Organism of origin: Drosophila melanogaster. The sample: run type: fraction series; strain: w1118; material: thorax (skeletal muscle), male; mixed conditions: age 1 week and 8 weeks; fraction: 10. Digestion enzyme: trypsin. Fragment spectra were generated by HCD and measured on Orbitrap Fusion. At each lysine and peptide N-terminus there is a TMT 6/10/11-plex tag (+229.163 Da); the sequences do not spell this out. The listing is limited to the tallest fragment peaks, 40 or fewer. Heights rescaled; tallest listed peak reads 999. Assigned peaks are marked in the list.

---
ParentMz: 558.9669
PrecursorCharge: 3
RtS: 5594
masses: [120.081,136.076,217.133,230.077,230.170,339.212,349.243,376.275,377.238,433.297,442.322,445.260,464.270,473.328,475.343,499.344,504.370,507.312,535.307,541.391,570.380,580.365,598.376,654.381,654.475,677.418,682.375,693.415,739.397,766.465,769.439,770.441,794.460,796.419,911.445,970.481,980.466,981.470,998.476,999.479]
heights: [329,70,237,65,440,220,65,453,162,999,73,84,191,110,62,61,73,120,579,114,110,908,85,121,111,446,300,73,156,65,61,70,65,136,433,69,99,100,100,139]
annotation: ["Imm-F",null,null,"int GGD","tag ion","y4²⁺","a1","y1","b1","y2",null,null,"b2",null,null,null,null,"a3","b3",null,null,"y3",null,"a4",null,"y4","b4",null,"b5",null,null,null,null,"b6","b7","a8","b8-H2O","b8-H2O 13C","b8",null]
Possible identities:
1) FSAFGGDSPFGK, 99%
Formula: C73[13C]8H117N15[15N]2O21
Error: -1.8 ppm
Matched intensity: 80%
Precursor neutral mass: 1673.879 Da
Residues whose order the peaks leave open: none